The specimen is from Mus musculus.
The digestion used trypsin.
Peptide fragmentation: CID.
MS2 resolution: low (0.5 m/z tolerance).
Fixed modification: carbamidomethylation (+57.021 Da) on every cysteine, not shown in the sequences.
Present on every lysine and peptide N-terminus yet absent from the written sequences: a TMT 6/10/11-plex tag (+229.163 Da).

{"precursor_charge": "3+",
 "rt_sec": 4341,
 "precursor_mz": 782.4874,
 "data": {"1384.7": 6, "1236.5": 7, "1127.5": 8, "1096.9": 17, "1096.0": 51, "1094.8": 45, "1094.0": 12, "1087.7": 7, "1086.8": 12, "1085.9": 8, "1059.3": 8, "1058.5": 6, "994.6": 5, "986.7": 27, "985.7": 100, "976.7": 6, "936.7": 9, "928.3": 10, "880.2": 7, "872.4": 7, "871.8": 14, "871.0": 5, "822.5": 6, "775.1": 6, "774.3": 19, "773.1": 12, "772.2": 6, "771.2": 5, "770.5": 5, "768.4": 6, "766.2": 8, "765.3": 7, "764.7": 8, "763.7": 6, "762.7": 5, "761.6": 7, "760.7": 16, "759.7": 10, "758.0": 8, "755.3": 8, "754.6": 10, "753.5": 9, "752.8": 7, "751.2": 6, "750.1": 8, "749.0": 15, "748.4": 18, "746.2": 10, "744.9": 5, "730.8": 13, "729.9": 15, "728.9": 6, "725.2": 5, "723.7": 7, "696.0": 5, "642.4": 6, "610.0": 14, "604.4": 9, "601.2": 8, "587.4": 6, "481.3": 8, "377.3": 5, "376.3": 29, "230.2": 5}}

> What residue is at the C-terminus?
Lysine, i.e. K.

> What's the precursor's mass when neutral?
2344.440 Da. Working: subtract the proton mass 1.00728 from the m/z, then multiply by 3.

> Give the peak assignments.
- y(1), 376.3
- y(3), 604.4
- y(4)^2, 481.3
- y(6)^2, 610.0
- y(11)^2, 880.2
- b(8), 1384.7
- b(10)^2, 928.3
- b(11)^2, 985.7
- b(11)-H2O^2, 976.7
- y(1) iso1, 377.3

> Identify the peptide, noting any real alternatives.
KVNVVEQEKIDK
Reliability: secure, 99%
Lower-ranked matches: nothing close

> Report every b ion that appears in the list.
b8, b10 and b11.

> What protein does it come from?
Alpha-enolase (Eno1, P17182), residues 81 to 92; number of other genes with the same peptide: 1.

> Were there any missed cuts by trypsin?
Cleavage did not occur after K1 and K9; the total is 2.